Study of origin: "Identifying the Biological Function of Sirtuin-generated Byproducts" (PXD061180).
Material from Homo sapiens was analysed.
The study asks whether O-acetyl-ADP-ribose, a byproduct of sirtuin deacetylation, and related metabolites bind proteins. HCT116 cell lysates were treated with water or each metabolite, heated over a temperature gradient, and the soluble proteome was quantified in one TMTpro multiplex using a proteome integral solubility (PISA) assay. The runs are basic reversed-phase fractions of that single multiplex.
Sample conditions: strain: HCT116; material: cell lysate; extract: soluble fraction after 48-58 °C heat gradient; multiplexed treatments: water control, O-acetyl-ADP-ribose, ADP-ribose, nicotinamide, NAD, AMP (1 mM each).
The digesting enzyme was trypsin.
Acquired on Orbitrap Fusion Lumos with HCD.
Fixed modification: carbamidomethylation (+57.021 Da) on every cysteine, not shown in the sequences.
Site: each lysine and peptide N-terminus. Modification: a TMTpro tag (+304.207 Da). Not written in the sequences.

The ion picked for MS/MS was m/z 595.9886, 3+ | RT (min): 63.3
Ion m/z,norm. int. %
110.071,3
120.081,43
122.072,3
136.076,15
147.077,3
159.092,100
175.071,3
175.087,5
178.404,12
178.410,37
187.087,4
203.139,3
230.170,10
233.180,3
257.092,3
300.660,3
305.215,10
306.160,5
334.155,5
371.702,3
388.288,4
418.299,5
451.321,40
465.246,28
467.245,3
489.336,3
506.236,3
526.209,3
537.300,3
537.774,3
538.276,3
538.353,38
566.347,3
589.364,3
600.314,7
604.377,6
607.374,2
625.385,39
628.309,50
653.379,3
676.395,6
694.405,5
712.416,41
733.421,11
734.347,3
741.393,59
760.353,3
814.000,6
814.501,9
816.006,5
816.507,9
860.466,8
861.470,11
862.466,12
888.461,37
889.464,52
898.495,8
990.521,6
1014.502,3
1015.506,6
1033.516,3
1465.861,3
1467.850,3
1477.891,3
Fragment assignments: 451.321 = y1 | 538.353 = y2 | 625.385 = y3 | 712.416 = y4 | 898.495 = y5 | 465.246 = b1 | 628.309 = b2 | 741.393 = b3 | 888.461 = b4 | 607.374 = y3-H2O | 694.405 = y4-H2O | 600.314 = a2 | 860.466 = a4 | 147.077 = SS-CO internal | 175.071 = SS internal | 306.160 = FW-CO internal | 334.155 = FW internal | 120.081 = imm. F | 136.076 = imm. Y | 159.092 = imm. W | 305.215 = whole tag
Proposed peptides:
* CYLFWSSSK (prob. 0.99)
PTMs: only the fixed ones | Explained intensity: 65% | Bonds covered: 8 of 8 | Neutral mass: 1784.944 Da